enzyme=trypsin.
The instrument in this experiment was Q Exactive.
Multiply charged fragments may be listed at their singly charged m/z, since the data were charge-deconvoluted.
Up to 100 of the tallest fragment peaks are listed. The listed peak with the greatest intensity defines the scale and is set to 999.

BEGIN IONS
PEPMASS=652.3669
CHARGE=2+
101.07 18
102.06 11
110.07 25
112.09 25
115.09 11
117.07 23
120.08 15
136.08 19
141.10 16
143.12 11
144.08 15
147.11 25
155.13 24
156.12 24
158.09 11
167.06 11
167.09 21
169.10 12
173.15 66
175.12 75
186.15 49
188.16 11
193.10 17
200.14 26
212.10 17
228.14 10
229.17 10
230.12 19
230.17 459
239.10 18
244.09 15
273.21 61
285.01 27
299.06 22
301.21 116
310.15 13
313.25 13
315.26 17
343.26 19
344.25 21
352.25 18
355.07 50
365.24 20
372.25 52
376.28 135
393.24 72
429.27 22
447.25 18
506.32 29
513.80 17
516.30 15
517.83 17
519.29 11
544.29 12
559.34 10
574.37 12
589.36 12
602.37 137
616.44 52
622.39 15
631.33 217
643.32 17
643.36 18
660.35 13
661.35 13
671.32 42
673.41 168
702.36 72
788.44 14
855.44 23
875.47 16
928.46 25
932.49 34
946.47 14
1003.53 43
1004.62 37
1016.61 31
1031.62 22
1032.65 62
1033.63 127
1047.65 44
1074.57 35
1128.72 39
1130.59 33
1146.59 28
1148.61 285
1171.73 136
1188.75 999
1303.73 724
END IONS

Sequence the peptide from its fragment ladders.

Neutral precursor mass: 1302.719 Da, from m/z 652.3669 at charge 2+.

Take water plus a proton (19.018) as the start and read the y series from the C-terminus:
y1 376.28: +357.26 = K(+229.16)
y3 602.37: +226.09 = a mass that would fit E + P
y4 673.41: +71.04 = A
y5 788.44: +115.03 = D
y6 875.47: +87.03 = S
y7 932.49: +57.02 = G
y8 1003.53: +71.04 = A
What is left from the last y ion to MH+: 300.20 = A with the terminal +229.16

b ions, from the N-terminus, starting at a proton (1.007):
b1 301.21: +300.20 = A with the terminal +229.16
b2 372.25: +71.04 = A
b3 429.27: +57.02 = G
b4 516.30: +87.03 = S
b5 631.33: +115.03 = D
b6 702.36: +71.03 = A
b8 928.46: +226.10 = a mass that would fit E + P
From the last b ion to the whole peptide (MH+, less water): 357.26 = K(+229.16)

From these steps alone: [TMT6plex]-AAGSDA[226.10]K[TMT6plex].

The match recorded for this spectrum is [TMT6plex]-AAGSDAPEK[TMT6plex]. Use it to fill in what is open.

Gap 226.10 -> PE (226.095)
Its calculated mass is 1302.719 Da, and the precursor gives 1302.719.

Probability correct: 0.99
Ions assigned: immonium E at 102.06; whole tag at 230.17; a1 at 273.21; b1 at 301.21; a2 at 344.25; b2 at 372.25; y1 at 376.28; b3 at 429.27; b4 at 516.30; y3 at 602.37; b5 at 631.33; precursor-18^2+ at 643.36; y4 at 673.41; b6 at 702.36; y5 at 788.44; y6 at 875.47; b8 at 928.46; y7 at 932.49; y8 at 1003.53; precursor at 1303.73